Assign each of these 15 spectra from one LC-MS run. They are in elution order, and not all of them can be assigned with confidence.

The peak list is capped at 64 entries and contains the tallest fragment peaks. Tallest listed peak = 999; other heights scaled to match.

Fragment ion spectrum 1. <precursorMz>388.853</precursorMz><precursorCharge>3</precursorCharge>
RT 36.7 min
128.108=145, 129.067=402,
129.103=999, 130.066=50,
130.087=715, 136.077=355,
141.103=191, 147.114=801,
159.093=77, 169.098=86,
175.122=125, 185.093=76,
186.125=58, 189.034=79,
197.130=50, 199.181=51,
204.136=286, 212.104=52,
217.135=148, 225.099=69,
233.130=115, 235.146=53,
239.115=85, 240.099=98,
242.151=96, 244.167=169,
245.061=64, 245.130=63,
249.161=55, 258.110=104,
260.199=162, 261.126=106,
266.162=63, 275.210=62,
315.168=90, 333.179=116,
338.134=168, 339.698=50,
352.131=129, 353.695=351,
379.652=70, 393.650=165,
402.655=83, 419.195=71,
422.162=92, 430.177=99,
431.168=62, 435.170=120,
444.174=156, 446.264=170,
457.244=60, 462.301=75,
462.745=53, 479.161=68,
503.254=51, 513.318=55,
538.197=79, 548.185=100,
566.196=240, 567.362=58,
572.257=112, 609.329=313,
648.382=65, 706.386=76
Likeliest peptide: M[+15.9949]D[-18.0106]FSSHTTLK
Probability correct: 0.70
Not ruled out: M[+15.9949]DFSS[-18.0106]HTTLK (0.10); M[+15.9949]DFS[-18.0106]SHTTLK (0.05)
These differ only in where the modification sits.
Source protein: Ferritin (732949, Q1HQ02)
Assigned peaks, assuming the first: 147.114 (y1) | 260.199 (y2) | 245.061 (b2) | 479.161 (b4) | 566.196 (b5) | 352.131 (b6^2+) | 402.655 (b7^2+) | 129.103 (y1-H2O) | 130.087 (y1-NH3) | 548.185 (b5-H2O) | 393.650 (b7-H2O^2+) | 444.174 (b8-H2O^2+) | 538.197 (a5)

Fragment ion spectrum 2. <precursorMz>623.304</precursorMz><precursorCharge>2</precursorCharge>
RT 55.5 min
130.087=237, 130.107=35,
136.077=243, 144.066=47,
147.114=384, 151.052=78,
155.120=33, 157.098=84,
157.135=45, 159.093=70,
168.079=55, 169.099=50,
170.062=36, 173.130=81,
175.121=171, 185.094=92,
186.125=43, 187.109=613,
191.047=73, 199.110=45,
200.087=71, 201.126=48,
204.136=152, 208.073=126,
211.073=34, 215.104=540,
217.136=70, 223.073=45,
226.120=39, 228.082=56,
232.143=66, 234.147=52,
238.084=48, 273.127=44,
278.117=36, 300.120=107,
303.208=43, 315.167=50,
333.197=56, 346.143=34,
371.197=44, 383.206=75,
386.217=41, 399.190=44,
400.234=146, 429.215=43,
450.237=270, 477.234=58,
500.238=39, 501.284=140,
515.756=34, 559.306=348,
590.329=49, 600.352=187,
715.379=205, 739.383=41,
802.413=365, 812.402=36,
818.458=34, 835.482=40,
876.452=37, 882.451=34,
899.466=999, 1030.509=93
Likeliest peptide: DVMPSDVTPQR picked at isotope +1
Probability correct: 0.99
Cleavages seen: 8 of 10; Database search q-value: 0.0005; Source protein: Nucleoporin Nup133/Nup155-like N-terminal domain-containing protein (A0A8R2R3M0)
Assigned peaks: 175.121 (y1) | 400.234 (y3) | 501.284 (y4) | 600.352 (y5) | 715.379 (y6) | 802.413 (y7) | 899.466 (y8) | 450.237 (y8^2+) | 1030.509 (y9) | 515.756 (y9^2+) | 215.104 (b2) | 346.143 (b3) | 383.206 (y3-NH3) | 187.109 (a2) | 157.098 (internal PS-CO) | 173.130 (internal VT-CO) | 185.094 (internal PS) | 199.110 (internal TP) | 201.126 (internal VT) | 226.120 (internal PQ) | 300.120 (internal PSD) | 399.190 (internal PSDV) | 500.238 (internal PSDVT)

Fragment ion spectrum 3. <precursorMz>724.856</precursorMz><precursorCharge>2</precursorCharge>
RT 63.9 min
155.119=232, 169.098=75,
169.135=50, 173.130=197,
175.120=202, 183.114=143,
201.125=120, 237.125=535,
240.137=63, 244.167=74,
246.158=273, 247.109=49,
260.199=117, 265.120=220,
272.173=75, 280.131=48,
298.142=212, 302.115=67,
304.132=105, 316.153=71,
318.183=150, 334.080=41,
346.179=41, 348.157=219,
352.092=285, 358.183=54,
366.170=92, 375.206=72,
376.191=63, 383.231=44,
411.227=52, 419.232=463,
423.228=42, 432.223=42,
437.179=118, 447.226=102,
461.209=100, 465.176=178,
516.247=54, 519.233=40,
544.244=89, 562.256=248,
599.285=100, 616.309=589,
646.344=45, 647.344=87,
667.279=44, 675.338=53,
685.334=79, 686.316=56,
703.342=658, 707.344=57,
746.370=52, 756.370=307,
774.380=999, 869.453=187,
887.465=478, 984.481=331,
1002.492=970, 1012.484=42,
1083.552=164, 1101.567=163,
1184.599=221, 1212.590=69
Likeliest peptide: TYTVD[-18.0106]IASPSGEAR
Probability correct: 0.75
Not ruled out: TYT[-18.0106]VDIASPSGEAR (0.05)
These differ only in where the modification sits.
Assigned peaks, assuming the first: 175.120 (y1) | 246.158 (y2) | 375.206 (y3) | 432.223 (y4) | 616.309 (y6) | 703.342 (y7) | 774.380 (y8) | 887.465 (y9) | 984.481 (y10) | 1083.552 (y11) | 1184.599 (y12) | 265.120 (b2) | 366.170 (b3) | 562.256 (b5) | 675.338 (b6) | 746.370 (b7) | 599.285 (y6-NH3) | 685.334 (y7-H2O) | 686.316 (y7-NH3) | 756.370 (y8-H2O) | 869.453 (y9-H2O) | 247.109 (b2-H2O) | 348.157 (b3-H2O) | 447.226 (b4-H2O) | 544.244 (b5-H2O) | 237.125 (a2) | 647.344 (a6) | 173.130 (internal TV-CO) | 183.114 (internal TV-H2O) | 201.125 (internal TV) | 280.131 (internal TVD[-18.0106]-H2O) | 298.142 (internal TVD[-18.0106]) | 411.227 (internal TVD[-18.0106]I) | 461.209 (internal YTVD[-18.0106])

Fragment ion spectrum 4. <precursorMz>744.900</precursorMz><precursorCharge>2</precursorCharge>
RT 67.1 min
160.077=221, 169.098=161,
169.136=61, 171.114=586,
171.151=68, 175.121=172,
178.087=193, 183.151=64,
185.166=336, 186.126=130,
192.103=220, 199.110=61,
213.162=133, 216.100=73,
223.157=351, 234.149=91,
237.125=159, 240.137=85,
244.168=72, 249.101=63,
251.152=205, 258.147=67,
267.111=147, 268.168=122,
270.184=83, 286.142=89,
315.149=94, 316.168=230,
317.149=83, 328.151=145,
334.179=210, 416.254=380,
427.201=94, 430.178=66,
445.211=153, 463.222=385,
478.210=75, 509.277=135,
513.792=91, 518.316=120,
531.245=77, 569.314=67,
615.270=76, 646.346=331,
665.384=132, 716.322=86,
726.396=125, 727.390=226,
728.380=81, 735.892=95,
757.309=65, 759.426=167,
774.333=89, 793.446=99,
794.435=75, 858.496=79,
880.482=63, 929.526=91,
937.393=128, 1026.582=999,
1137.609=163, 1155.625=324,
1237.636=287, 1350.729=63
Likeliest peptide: [+42.0106]-YKEPAVIHFQSK
Probability correct: 0.60
Not ruled out: YK[+42.0106]EPAVIHFQSK (0.25)
These differ only in where the modification sits.
Assigned peaks, assuming the first: 234.149 (y2) | 509.277 (y4) | 646.346 (y5) | 759.426 (y6) | 858.496 (y7) | 929.526 (y8) | 1026.582 (y9) | 513.792 (y9^2+) | 1155.625 (y10) | 334.179 (b2) | 463.222 (b3) | 1137.609 (y10-H2O) | 569.314 (y10-H2O^2+) | 316.168 (b2-H2O) | 317.149 (b2-NH3) | 445.211 (b3-H2O) | 1237.636 (b10-H2O) | 178.087 (a1) | 735.892 (prec-H2O^2+) | 268.168 (internal PAV) | 518.316 (internal PAVIH) | 665.384 (internal PAVIHF)

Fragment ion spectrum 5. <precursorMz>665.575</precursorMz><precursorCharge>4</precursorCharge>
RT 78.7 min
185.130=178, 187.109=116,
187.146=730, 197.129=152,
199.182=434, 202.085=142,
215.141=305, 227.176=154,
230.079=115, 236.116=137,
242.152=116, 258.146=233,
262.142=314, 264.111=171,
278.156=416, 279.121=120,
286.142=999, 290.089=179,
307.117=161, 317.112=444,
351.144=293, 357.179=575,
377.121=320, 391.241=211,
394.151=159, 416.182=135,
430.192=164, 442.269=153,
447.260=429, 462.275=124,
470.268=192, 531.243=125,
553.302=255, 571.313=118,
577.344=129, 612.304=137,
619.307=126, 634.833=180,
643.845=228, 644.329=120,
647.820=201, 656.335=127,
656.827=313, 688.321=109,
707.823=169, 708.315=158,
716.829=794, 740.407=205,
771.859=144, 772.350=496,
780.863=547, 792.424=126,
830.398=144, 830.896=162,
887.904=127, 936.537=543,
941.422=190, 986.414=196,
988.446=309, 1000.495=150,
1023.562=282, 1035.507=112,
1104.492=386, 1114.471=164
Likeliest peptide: DGLALTLSNDVQGDD[-18.0106]GRPAYGDGKDK
Probability correct: 0.40
Not ruled out: DGLALTLSNDVQGD[-18.0106]DGRPAYGDGKDK (0.40)
These differ only in where the modification sits.
Assigned peaks, assuming the first: 262.142 (y2) | 447.260 (y4) | 619.307 (y6) | 688.321 (y13^2+) | 716.829 (y14^2+) | 780.863 (y15^2+) | 830.398 (y16^2+) | 887.904 (y17^2+) | 988.446 (y19^2+) | 286.142 (b3) | 357.179 (b4) | 470.268 (b5) | 571.313 (b6) | 1000.495 (b10) | 187.109 (y3-NH3^2+) | 707.823 (y14-H2O^2+) | 708.315 (y14-NH3^2+) | 771.859 (y15-H2O^2+) | 772.350 (y15-NH3^2+) | 553.302 (b6-H2O) | 258.146 (a3) | 442.269 (a5) | 185.130 (internal LA) | 187.146 (internal LT-CO) | 197.129 (internal LT-H2O) | 202.085 (internal SN) | 215.141 (internal LT) | 230.079 (internal ND) | 242.152 (internal GLA) | 317.112 (internal SND) | 416.182 (internal SNDV) | 830.896 (y16^2+ M+1)

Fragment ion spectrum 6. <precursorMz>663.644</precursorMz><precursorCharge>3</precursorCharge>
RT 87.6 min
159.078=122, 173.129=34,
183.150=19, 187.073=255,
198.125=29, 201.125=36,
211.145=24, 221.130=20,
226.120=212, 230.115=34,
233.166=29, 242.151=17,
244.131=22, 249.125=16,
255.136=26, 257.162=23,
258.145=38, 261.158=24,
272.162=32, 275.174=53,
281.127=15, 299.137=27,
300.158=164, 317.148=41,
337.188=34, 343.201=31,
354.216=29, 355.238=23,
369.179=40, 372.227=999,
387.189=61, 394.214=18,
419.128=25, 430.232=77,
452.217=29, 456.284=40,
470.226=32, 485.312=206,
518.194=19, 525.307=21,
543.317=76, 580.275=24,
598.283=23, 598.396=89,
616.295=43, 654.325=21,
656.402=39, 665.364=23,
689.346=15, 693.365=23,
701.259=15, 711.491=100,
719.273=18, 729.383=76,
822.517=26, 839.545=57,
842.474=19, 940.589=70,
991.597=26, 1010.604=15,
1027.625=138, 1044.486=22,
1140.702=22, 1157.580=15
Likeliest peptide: [+42.0106]-C[+57.0215]TDVNSIIFENPHSGEK
Probability correct: 0.35
Assigned peaks: 654.325 (y6) | 1044.486 (y9) | 1157.580 (y10) | 419.128 (b3) | 518.194 (b4) | 719.273 (b6) | 258.145 (y2-H2O) | 701.259 (b6-H2O)

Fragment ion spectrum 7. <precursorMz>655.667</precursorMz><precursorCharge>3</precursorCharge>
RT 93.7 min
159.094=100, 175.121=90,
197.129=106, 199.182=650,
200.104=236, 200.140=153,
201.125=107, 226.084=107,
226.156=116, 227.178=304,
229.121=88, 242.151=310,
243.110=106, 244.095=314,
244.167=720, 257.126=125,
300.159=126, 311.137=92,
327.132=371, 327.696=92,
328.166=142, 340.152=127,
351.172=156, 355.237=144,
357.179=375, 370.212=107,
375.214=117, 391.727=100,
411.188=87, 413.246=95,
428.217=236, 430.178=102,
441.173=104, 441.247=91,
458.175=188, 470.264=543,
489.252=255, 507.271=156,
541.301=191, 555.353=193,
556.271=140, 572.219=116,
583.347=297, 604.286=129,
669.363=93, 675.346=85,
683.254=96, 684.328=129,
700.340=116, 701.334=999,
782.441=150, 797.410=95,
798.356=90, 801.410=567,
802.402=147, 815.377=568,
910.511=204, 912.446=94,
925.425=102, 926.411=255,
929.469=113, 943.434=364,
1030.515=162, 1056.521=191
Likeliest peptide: YPTK[+57.0215]QIM[+15.9949]TQFFNFAR
Probability correct: 0.55
Not ruled out: [+57.0215]-YPTKQIM[+15.9949]TQFFNFAR (0.20)
These differ only in where the modification sits.
Assigned peaks, assuming the first: 175.121 (y1) | 507.271 (y4) | 801.410 (y6) | 929.469 (y7) | 1030.515 (y8) | 802.402 (y12^2+) | 675.346 (b5) | 375.214 (y3-H2O) | 912.446 (y7-NH3) | 701.334 (y11-NH3^2+) | 243.110 (b2-H2O)

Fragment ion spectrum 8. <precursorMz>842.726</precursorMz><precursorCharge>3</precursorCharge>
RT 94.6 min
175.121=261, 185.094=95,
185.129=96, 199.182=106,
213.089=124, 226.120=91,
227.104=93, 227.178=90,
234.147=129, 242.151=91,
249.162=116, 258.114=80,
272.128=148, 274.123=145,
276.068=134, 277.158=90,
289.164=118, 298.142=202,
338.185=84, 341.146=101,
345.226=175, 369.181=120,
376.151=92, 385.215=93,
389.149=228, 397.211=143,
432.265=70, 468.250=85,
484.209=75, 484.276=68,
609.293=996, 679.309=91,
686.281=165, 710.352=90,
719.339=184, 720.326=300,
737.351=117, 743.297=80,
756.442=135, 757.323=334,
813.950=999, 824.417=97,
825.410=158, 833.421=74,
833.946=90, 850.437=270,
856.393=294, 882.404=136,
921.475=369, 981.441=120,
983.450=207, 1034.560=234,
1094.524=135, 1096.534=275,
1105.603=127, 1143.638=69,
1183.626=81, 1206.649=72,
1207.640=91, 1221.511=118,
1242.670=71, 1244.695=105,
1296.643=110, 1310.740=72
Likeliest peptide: LC[+57.0215]DPEAAVSDC[+57.0215]TTALALQPDYSK picked at isotope +1
Probability correct: 0.99
Cleavages seen: 14 of 22; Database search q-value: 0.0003; Source protein: SGTA homodimerisation domain-containing protein (A0A8R2DLT3)
Assigned peaks: 234.147 (y2) | 397.211 (y3) | 609.293 (y5) | 737.351 (y6) | 369.181 (y6^2+) | 850.437 (y7) | 921.475 (y8) | 1034.560 (y9) | 1105.603 (y10) | 1206.649 (y11) | 274.123 (b2) | 389.149 (b3) | 686.281 (b6) | 757.323 (b7) | 856.393 (b8) | 719.339 (y6-H2O) | 720.326 (y6-NH3) | 185.094 (internal DP-CO) | 185.129 (internal AL) | 213.089 (internal DP) | 226.120 (internal QP) | 227.104 (internal PE) | 242.151 (internal LQ) | 272.128 (internal EAA) | 276.068 (internal C[+57.0215]D) | 298.142 (internal PEA) | 341.146 (internal QPD) | 376.151 (internal PDY) | 468.250 (internal PEAAV)

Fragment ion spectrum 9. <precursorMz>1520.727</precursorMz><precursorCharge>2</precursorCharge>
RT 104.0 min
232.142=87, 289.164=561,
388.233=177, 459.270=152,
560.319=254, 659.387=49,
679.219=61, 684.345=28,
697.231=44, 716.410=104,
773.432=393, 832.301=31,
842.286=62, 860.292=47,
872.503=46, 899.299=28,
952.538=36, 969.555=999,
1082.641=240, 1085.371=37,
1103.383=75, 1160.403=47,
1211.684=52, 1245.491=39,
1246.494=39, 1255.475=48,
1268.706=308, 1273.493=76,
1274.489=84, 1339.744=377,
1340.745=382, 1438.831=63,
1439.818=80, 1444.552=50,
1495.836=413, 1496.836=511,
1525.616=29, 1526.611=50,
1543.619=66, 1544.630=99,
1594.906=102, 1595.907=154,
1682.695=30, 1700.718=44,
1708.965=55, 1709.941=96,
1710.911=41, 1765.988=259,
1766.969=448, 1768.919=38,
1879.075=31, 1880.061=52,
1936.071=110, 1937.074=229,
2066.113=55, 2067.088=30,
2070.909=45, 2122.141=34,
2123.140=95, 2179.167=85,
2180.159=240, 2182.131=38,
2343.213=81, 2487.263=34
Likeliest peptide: YGDGC[+57.0215]GSYGGEGIGN[+0.9840]VGVAGELPVGGVTAVGGR picked at isotope +1
Probability correct: 0.60
Not ruled out: YGDGC[+57.0215]GSYGGEGIGNVGVAGELPVGGVTAVGGR picked at isotope +2 (0.30)
Either deamidation, or the instrument picked a heavier isotope.
Assigned peaks, assuming the first: 232.142 (y2) | 289.164 (y3) | 388.233 (y4) | 459.270 (y5) | 560.319 (y6) | 659.387 (y7) | 716.410 (y8) | 773.432 (y9) | 872.503 (y10) | 969.555 (y11) | 1082.641 (y12) | 1211.684 (y13) | 1268.706 (y14) | 1339.744 (y15) | 1495.836 (y17) | 1594.906 (y18) | 1709.941 (y19) | 1766.969 (y20) | 1937.074 (y22) | 2066.113 (y23) | 2123.140 (y24) | 2180.159 (y25) | 2343.213 (y26) | 2487.263 (y28) | 697.231 (b7) | 860.292 (b8) | 1103.383 (b11) | 1160.403 (b12) | 1273.493 (b13) | 2070.909 (b22) | 952.538 (y11-NH3) | 679.219 (b7-H2O) | 842.286 (b8-H2O) | 899.299 (b9-H2O) | 1085.371 (b11-H2O) | 1255.475 (b13-H2O) | 1526.611 (b16-H2O) | 1682.695 (b18-H2O) | 832.301 (a8) | 1245.491 (a13) | 1246.494 (a13 M+1) | 1274.489 (b13 M+1) | 1340.745 (y15 M+1) | 1496.836 (y17 M+1) | 1595.907 (y18 M+1)

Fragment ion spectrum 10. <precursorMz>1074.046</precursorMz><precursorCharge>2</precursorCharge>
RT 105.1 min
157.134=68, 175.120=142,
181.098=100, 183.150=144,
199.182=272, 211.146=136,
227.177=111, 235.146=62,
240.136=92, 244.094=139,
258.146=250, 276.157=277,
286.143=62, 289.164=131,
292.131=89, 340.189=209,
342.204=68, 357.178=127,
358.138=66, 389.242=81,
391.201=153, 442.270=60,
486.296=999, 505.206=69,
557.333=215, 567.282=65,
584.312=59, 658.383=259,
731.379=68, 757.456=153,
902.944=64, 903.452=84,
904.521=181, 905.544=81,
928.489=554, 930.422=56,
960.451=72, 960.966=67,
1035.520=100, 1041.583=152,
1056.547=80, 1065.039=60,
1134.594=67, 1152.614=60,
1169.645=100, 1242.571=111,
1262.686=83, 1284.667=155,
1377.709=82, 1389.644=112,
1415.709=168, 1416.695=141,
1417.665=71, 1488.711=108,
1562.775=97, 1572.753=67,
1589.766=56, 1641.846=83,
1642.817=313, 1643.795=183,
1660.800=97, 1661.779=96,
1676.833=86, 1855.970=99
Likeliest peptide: LLDGANFMDQHFVTAPLEK picked at isotope +1
Probability correct: 0.99
Cleavages seen: 15 of 18; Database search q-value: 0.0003
Assigned peaks: 276.157 (y2) | 389.242 (y3) | 486.296 (y4) | 557.333 (y5) | 658.383 (y6) | 757.456 (y7) | 904.521 (y8) | 1041.583 (y9) | 1169.645 (y10) | 1284.667 (y11) | 1415.709 (y12) | 1562.775 (y13) | 1676.833 (y14) | 902.944 (y16^2+) | 960.451 (y17^2+) | 227.177 (b2) | 342.204 (b3) | 584.312 (b6) | 731.379 (b7) | 1242.571 (b11) | 1389.644 (b12) | 1488.711 (b13) | 1589.766 (b14) | 1660.800 (b15) | 258.146 (y2-H2O) | 1152.614 (y10-NH3) | 567.282 (b6-NH3) | 199.182 (a2) | 1065.039 (prec-NH3^2+) | 183.150 (internal PL-CO) | 211.146 (internal PL) | 244.094 (internal DQ) | 286.143 (internal LDG) | 340.189 (internal PLE) | 357.178 (internal LDGA) | 358.138 (internal DGAN) | 903.452 (y16^2+ M+1)

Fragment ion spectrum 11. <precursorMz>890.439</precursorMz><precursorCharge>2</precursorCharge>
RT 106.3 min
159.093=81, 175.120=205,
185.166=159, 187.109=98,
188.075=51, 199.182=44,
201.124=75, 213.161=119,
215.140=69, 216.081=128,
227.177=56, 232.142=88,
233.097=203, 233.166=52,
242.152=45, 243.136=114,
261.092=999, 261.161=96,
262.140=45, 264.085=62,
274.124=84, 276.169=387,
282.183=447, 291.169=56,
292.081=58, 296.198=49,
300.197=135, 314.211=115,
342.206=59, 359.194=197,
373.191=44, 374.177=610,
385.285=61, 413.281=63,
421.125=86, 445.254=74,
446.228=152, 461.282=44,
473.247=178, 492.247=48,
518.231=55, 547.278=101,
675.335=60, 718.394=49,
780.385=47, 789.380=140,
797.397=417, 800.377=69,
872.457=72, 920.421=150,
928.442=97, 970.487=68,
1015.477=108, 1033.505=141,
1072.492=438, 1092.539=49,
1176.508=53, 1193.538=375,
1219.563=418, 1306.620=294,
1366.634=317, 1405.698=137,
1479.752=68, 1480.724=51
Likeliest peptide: MEIVIC[+57.0215]LMNQTSPDK picked at isotope +1
Probability correct: 0.99
Cleavages seen: 12 of 14; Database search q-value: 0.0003; Source protein: Lysosomal thiol reductase IP30 (692888, A0A8R2G8H0)
Assigned peaks: 262.140 (y2) | 359.194 (y3) | 446.228 (y4) | 547.278 (y5) | 675.335 (y6) | 789.380 (y7) | 920.421 (y8) | 1033.505 (y9) | 1193.538 (y10) | 1306.620 (y11) | 1405.698 (y12) | 261.092 (b2) | 374.177 (b3) | 473.247 (b4) | 1176.508 (y10-NH3) | 233.097 (a2) | 445.254 (a4) | 185.166 (internal IV-CO) | 213.161 (internal IV) | 215.140 (internal EI-CO) | 243.136 (internal EI) | 274.124 (internal IC[+57.0215]) | 342.206 (internal EIV) | 373.191 (internal VIC[+57.0215])

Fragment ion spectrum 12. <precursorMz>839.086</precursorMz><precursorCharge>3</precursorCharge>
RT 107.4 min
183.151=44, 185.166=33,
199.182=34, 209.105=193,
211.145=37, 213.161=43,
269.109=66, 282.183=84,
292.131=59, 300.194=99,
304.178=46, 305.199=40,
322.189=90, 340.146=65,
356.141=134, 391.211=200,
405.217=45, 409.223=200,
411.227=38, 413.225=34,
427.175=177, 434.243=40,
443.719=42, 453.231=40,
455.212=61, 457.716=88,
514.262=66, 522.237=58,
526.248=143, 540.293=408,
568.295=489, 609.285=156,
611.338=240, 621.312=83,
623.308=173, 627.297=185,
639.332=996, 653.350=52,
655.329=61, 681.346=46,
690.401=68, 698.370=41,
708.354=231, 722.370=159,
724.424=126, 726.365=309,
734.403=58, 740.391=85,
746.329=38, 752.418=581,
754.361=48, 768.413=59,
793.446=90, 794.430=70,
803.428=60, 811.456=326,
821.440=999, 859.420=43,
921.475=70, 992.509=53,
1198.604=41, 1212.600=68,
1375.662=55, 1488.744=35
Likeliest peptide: PALSFC[+57.0215]THLLYGYAGIQPDTYK
Probability correct: 0.90
Cleavages seen: 9 of 21; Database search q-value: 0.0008; Peptide ends: one end was not made by the enzyme
Assigned peaks: 411.227 (y3) | 623.308 (y5) | 921.475 (y8) | 992.509 (y9) | 1212.600 (y11) | 1375.662 (y12) | 1488.744 (y13) | 282.183 (b3) | 457.716 (b8^2+) | 514.262 (b9^2+)

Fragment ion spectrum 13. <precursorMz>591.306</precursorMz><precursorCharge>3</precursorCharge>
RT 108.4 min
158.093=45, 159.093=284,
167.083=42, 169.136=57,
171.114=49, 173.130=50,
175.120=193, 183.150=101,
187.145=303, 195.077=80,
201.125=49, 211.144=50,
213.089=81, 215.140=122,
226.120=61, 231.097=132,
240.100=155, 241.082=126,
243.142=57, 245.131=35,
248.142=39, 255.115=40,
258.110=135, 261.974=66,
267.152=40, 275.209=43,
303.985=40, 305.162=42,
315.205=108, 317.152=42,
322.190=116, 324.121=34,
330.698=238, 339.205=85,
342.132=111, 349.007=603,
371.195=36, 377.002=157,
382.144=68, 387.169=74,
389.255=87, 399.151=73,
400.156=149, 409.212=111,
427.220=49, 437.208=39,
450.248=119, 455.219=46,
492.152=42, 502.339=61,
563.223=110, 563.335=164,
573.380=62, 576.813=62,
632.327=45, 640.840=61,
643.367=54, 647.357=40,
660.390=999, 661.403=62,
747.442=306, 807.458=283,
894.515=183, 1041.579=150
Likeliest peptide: EETIEQFFSSALNKK picked at isotope +1
Probability correct: 0.99
Cleavages seen: 7 of 14; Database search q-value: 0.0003; Source protein: Ubiquitin carboxyl-terminal hydrolase (A0A8R2AHL9)
Assigned peaks: 275.209 (y2) | 389.255 (y3) | 502.339 (y4) | 573.380 (y5) | 747.442 (y7) | 894.515 (y8) | 1041.579 (y9) | 322.190 (y6-NH3^2+) | 576.813 (y10-NH3^2+) | 640.840 (y11-H2O^2+) | 241.082 (b2-H2O) | 342.132 (b3-H2O) | 455.219 (b4-H2O) | 231.097 (a2) | 371.195 (internal IEQ)

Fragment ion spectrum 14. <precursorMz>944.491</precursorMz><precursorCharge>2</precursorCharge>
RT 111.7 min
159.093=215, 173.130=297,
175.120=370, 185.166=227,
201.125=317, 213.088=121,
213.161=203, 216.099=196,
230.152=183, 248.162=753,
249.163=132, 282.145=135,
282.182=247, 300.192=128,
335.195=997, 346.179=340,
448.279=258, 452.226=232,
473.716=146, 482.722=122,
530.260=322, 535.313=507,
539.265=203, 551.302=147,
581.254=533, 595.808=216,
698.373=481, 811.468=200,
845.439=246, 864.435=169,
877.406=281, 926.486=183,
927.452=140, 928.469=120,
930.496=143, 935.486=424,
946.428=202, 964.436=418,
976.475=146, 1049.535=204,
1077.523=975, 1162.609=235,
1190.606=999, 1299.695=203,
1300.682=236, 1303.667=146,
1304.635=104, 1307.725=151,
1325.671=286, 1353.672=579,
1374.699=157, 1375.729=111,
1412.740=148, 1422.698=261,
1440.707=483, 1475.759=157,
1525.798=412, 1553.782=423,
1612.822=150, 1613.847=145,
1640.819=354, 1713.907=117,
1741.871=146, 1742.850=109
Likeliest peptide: AEAMRPAQSILYSLSTK, carrying a sodium ion in place of a proton (+21.982 Da) at an undetermined site
Probability correct: 0.90
Source protein: Vitellogenin (A0A8R2M827)
Assigned peaks: 248.162 (y2) | 335.195 (y3) | 448.279 (y4) | 535.313 (y5) | 698.373 (y6) | 811.468 (y7) | 1307.725 (y12) | 581.254 (b5) | 877.406 (b8) | 964.436 (b9) | 482.722 (b9^2+) | 1077.523 (b10) | 539.265 (b10^2+) | 1190.606 (b11) | 595.808 (b11^2+) | 1353.672 (b12) | 1440.707 (b13) | 1553.782 (b14) | 1640.819 (b15) | 1741.871 (b16) | 230.152 (y2-H2O) | 946.428 (b9-H2O) | 473.716 (b9-H2O^2+) | 530.260 (b10-H2O^2+) | 1422.698 (b13-H2O) | 1162.609 (a11) | 1325.671 (a12) | 1525.798 (a14) | 1612.822 (a15) | 935.486 (prec-H2O^2+) | 173.130 (internal SI-CO) | 201.125 (internal SI) | 216.099 (internal QS)

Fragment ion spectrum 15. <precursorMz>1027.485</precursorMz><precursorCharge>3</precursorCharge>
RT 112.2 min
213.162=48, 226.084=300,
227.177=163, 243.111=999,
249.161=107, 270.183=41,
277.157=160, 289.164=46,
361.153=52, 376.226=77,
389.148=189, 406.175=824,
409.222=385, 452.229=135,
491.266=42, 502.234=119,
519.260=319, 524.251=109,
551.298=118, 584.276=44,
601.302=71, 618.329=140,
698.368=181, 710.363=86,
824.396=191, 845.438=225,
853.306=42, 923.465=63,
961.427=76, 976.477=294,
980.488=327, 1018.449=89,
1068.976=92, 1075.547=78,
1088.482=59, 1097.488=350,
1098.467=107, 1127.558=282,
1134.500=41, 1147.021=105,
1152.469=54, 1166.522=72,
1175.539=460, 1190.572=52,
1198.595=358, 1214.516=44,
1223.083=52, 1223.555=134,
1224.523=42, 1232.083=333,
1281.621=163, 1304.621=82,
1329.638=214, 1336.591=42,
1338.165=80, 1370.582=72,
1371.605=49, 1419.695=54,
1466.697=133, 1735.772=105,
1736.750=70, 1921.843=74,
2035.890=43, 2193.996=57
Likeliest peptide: NQYLVLGVGTNWN[-17.0265]GDHMAFGVNSVDSFR
Probability correct: 0.70
Assigned peaks: 409.222 (y3) | 524.251 (y4) | 824.396 (y7) | 923.465 (y8) | 980.488 (y9) | 1127.558 (y10) | 1198.595 (y11) | 1329.638 (y12) | 1466.697 (y13) | 1735.772 (y16) | 1921.843 (y17) | 961.427 (y17^2+) | 2035.890 (y18) | 1018.449 (y18^2+) | 1068.976 (y19^2+) | 1097.488 (y20^2+) | 1147.021 (y21^2+) | 1175.539 (y22^2+) | 243.111 (b2) | 406.175 (b3) | 519.260 (b4) | 618.329 (b5) | 1088.482 (y20-H2O^2+) | 1166.522 (y22-H2O^2+) | 1223.555 (y23-NH3^2+) | 226.084 (b2-NH3) | 389.148 (b3-NH3) | 502.234 (b4-NH3) | 601.302 (b5-NH3) | 491.266 (a4) | 213.162 (internal LV) | 249.161 (internal YL-CO) | 270.183 (internal VLG) | 277.157 (internal YL) | 376.226 (internal YLV)

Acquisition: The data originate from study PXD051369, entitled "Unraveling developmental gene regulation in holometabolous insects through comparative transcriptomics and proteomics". In terms of species, the sample is from Bombyx mori. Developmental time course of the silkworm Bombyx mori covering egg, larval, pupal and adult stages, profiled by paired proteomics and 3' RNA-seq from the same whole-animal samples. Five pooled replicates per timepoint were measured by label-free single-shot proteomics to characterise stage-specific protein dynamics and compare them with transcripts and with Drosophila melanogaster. Conditions of this sample: material: whole animal; time: egg, freshly laid (white); stage: egg. Peptides were produced with trypsin as the protease. The instrument in this experiment was Orbitrap Exploris 480; ions were fragmented by HCD.